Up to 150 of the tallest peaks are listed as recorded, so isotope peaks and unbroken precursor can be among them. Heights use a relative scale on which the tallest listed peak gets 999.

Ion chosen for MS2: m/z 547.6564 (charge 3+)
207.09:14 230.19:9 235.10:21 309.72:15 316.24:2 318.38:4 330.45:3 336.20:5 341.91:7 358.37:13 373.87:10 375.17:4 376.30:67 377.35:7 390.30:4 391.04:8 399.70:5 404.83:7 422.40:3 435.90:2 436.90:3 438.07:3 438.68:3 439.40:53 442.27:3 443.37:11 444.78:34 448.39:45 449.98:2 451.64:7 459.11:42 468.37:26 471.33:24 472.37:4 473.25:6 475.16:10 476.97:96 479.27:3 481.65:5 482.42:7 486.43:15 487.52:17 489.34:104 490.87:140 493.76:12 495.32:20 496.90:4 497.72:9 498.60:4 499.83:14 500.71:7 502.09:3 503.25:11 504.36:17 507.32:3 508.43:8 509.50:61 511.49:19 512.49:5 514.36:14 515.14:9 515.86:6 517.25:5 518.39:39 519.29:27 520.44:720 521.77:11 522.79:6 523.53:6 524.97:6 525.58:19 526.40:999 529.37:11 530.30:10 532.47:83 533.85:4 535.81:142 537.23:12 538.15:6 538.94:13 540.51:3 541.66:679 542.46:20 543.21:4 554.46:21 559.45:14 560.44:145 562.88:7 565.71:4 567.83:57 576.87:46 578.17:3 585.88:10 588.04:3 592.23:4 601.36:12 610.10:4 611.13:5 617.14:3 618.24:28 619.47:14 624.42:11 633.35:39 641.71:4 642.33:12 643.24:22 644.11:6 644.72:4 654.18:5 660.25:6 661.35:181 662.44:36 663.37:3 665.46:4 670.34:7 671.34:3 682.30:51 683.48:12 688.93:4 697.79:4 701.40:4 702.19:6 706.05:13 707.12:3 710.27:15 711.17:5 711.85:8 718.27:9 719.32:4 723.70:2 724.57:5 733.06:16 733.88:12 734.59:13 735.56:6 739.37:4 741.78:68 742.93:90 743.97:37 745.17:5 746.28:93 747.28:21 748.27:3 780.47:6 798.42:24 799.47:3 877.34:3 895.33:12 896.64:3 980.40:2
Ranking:
1. [+229.1629]-QIM[+15.9949]QPHTAIK[+229.1629]	0.99
Chemical formula: C67[13C]8H127N17[15N]2O19S | Theoretical neutral mass: 1639.9485 Da | Mass error: -0.7 ppm | Explained intensity: 21% | Bonds covered: 7 of 9 | Protein: Ribosome biogenesis protein SSF1 (SSF1, P38789) | Residues: 49-58 | Organism: Saccharomyces cerevisiae | Neutral mass: 1639.947 Da | Order not shown by the fragments: Q1-M3
Matched peaks: {"376.30": "y1", "489.34": "y2", "560.44": "y3", "661.35": "y4", "798.42": "y5", "448.39": "y6^2", "618.24": "b3", "746.28": "b4", "490.87": "b6^2", "439.40": "y6-H2O^2", "532.47": "b7-H2O^2", "567.83": "b8-H2O^2", "377.35": "y1 iso1", "662.44": "y4 iso1", "747.28": "b4 iso1", "799.47": "y5 iso1"}

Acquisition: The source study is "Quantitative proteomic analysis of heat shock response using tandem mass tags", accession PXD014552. Sample origin: Saccharomyces cerevisiae. Yeast proteome changes during the heat shock response were quantified with TMT 2-plex labelling to assess the precision of peptide-level quantitation using multinotch MS3. Each labelled mix combines two conditions, was fractionated by basic-pH reversed-phase chromatography, and was analysed as a series of fractions; three such experiments were run. The sample: run type: fraction series; method: TMT 2-plex, multinotch SPS-MS3, Orbitrap Fusion; fraction: fraction 2. Fragment m/z values are accurate only to about 0.5.